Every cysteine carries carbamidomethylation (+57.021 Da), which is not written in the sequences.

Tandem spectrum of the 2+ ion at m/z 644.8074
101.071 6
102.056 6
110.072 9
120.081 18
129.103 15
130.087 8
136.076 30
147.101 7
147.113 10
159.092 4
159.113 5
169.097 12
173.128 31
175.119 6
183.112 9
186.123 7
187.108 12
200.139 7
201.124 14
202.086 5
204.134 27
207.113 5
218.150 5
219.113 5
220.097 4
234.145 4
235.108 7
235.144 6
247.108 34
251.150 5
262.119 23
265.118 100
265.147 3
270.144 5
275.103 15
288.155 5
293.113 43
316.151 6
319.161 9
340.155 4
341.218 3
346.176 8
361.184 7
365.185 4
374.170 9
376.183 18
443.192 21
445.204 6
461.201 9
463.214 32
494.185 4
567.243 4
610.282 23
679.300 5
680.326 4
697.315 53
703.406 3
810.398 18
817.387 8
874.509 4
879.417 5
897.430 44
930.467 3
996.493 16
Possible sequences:
  EYVSLSFSGDGK [99%]
Mass error: +1.5 ppm
Explained intensity: 73%
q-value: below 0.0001
From protein: Uncharacterized protein (CHLRE_04g217914v5, A0A2K3DTF4)
Position in protein: 106-117
Order not fixed by the main ion series: E1-Y2
Peak identities:
| m/z | ion |
|---|---|
| 147.11 | y1 +K |
| 204.13 | y2 +G |
| 319.16 | y3 +D |
| 376.18 | y4 +G |
| 463.21 | y5 +S |
| 610.28 | y6 +F |
| 697.32 | y7 +S |
| 810.40 | y8 +L |
| 897.43 | y9 +S |
| 996.49 | y10 +V |
| 293.11 | b2 +EY |
| 129.10 | y1-H2O |
| 130.09 | y1-NH3 |
| 186.12 | y2-H2O |
| 187.11 | y2-NH3 |
| 445.20 | y5-H2O |
| 679.30 | y7-H2O |
| 340.16 | y7-H2O++ |
| 879.42 | y9-H2O |
| 275.10 | b2-H2O |
| 374.17 | b3-H2O |
| 461.20 | b4-H2O |
| 102.06 | a1 |
| 265.12 | a2 |
| 173.13 | SL-CO internal |
| 183.11 | SL-H2O internal |
| 201.12 | SL internal |
| 207.11 | SF-CO internal |
| 235.11 | SF internal |
| 270.14 | SLS-H2O internal |
| 288.16 | SLS internal |
| 120.08 | immonium F |
| 136.08 | immonium Y |

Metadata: The biological material was derived from Chlamydomonas reinhardtii. Recorded for this sample: strain: 21gr (CC-1690, mt+); genotype: wild type; material: cilia. Proteolytic enzyme: trypsin. Instrument: Q Exactive HF; fragmentation: HCD.